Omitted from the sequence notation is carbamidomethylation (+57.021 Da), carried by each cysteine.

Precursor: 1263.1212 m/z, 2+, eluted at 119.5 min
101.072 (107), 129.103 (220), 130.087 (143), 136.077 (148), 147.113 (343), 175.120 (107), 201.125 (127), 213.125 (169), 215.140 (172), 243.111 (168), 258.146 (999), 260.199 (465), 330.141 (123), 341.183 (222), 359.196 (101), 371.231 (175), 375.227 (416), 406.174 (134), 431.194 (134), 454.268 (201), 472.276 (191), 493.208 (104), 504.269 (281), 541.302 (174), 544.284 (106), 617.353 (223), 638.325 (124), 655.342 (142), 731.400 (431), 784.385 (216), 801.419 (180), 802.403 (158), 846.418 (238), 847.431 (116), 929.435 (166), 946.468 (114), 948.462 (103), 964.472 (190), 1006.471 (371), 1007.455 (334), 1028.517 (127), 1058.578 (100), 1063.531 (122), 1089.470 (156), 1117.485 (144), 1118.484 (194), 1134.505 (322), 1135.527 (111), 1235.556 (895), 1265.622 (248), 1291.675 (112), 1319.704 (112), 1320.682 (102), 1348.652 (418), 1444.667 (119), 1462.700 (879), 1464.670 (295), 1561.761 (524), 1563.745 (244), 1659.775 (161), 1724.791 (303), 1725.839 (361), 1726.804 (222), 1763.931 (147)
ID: SGLLTSNQYVNLTQCDNLEDLK
Confidence: almost certain, 99%
Other contenders: nothing close
Mods: only the fixed ones | Elemental formula: C106H173N29O40S | Precursor mass error: +6.5 ppm | Bonds covered: 16 of 21 | Measured neutral mass: 2524.228 Da
Assigned peaks:
258.15,b3
1235.56,y10
1462.70,y12
1561.76,y13
260.20,y2
731.40,y6
1348.65,y11
375.23,y3
147.11,y1
1134.51,y9
1724.79,y14
504.27,y4
846.42,y7
617.35,y5
129.10,y1-H2O
784.39,b8-NH3
454.27,b5-H2O
1118.48,y9-NH3+i
472.28,b5
964.47,b9
801.42,b8
371.23,b4
541.30,b6-H2O
215.14,internal LT
243.11,internal NQ
136.08,imm Y
1117.49,y9-NH3
130.09,y1-NH3
655.34,b7-H2O
406.17,internal NQY
431.19,internal TSNQ
330.14,internal SNQ
1063.53,b10
1444.67,y12-H2O
946.47,b9-H2O
101.07,imm Q
493.21,internal SNQY

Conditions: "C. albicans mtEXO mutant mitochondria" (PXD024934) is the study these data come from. The sample was obtained from Candida albicans. The sample: material: isolated mitochondria; extract: FASP trypsin digest. The sample was digested using trypsin. Tandem mass spectra were obtained on LTQ Orbitrap Elite by means of HCD fragmentation.